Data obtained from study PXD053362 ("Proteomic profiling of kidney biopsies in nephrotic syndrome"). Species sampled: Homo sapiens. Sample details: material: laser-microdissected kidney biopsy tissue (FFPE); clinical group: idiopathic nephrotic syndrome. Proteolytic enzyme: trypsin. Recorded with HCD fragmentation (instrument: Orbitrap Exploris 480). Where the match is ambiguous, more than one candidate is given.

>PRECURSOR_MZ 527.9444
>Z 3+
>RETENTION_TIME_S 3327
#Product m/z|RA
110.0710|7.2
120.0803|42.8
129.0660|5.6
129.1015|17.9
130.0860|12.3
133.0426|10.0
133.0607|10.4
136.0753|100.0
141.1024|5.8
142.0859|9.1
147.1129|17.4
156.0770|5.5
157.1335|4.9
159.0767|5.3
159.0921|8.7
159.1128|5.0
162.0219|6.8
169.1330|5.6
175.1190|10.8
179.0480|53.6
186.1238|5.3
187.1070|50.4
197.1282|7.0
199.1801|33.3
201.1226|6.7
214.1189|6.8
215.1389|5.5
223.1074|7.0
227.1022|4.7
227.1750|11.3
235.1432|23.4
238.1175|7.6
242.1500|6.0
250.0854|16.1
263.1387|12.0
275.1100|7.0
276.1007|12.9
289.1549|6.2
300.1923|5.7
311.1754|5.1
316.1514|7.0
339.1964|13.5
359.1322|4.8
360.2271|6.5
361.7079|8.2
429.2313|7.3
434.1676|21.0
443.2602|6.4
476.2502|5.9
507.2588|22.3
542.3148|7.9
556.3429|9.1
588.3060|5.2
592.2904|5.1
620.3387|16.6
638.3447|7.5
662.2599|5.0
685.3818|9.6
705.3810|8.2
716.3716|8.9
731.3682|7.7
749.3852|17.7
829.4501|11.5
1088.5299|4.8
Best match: LLK[Carboxymethyl]EYQELM[Oxidation]NVK
Estimated confidence: likely
Precursor neutral mass: 1580.811 Da
Fragment ions: 147.11 [y_1], 360.23 [y_3], 507.26 [y_4], 620.34 [y_5], 749.39 [y_6], 227.18 [b_2], 542.31 [b_4], 705.38 [b_5], 129.10 [y_1-H2O], 130.09 [y_1-NH3], 443.26 [y_4-CH4SO], 556.34 [y_5-CH4SO], 731.37 [y_6-H2O], 199.18 [a_2], 429.23 [internal-LK[Carboxymethyl]E], 136.08 [imm Y]